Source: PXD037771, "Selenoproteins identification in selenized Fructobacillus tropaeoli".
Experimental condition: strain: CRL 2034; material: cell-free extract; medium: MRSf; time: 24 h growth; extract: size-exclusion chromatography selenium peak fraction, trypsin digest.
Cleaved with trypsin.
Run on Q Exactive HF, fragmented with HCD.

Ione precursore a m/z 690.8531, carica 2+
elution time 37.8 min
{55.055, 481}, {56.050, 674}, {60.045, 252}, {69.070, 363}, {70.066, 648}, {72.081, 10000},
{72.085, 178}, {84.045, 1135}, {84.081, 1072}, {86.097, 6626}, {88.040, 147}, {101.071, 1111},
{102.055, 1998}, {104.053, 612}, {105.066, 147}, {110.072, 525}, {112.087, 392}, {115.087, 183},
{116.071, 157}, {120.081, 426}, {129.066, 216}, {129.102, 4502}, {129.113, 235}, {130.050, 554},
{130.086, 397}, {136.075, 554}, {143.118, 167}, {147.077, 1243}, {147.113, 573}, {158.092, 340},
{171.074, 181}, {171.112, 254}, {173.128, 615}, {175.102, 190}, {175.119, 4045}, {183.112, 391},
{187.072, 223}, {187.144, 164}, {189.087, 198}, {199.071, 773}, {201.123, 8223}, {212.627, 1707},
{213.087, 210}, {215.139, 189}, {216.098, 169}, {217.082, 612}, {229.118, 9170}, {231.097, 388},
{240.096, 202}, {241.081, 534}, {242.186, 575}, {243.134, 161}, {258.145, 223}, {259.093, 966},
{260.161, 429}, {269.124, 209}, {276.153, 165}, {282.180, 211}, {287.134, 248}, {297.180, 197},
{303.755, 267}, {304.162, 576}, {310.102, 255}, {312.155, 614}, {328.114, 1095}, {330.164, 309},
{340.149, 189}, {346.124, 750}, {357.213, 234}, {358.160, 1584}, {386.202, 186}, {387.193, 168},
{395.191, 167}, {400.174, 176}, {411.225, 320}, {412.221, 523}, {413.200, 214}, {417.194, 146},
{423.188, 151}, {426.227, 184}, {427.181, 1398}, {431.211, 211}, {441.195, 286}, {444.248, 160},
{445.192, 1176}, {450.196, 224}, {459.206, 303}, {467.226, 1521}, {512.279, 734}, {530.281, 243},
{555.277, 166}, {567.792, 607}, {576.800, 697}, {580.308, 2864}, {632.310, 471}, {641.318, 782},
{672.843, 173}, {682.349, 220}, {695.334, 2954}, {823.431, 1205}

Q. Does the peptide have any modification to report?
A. No.

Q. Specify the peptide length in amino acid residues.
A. It has 11 residues.

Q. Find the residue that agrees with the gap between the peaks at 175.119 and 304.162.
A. Peak-to-peak difference 129.043; matches glutamate (E), residue mass 129.043.

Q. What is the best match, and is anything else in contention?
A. VEESLKDIYER (confidence 0.99)

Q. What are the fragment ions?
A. 60.045 = S immonium | 72.081 = V immonium | 84.045 = E-H2O immonium | 84.081 = K-NH3 immonium | 86.097 = L/I immonium | 88.040 = D immonium | 102.055 = E immonium | 112.087 = R-NH3 immonium | 129.113 = R immonium | 136.075 = Y immonium | 158.092 = y1-NH3 | 175.119 = y1 | 189.087 = int ES-CO | 199.071 = int ES-H2O | 201.123 = a2 | 217.082 = int ES | 229.118 = b2 | 231.097 = int EE-CO | 241.081 = int EE-H2O | 242.186 = int LK | 259.093 = int EE | 287.134 = y2-NH3 | 304.162 = y2 | 328.114 = int EES-H2O | 330.164 = a3 | 340.149 = b3-H2O | 346.124 = int EES | 357.213 = int LKD | 358.160 = b3 | 412.221 = y6++ | 427.181 = b4-H2O | 444.248 = int SLKD | 445.192 = b4 | 450.196 = y3-NH3 | 459.206 = int EESL | 467.226 = y3 | 512.279 = y8++ | 567.792 = y9-H2O++ | 576.800 = y9++ | 580.308 = y4 | 632.310 = y10-H2O++ | 641.318 = y10++ | 682.349 = precursor-NH3++ | 695.334 = y5 | 823.431 = y6

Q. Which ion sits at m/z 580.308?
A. At m/z 580.308 the ion is y4, which denotes the last 4 residues (IYER), charge 1+.

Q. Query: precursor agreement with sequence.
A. Calculated m/z 690.8539 implies an error of -1.2 ppm.

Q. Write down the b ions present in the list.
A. b2, b3 and b4.

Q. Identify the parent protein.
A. DNA-directed RNA polymerase subunit beta (rpoB, A0A3F3HHE0), residues 235 to 245.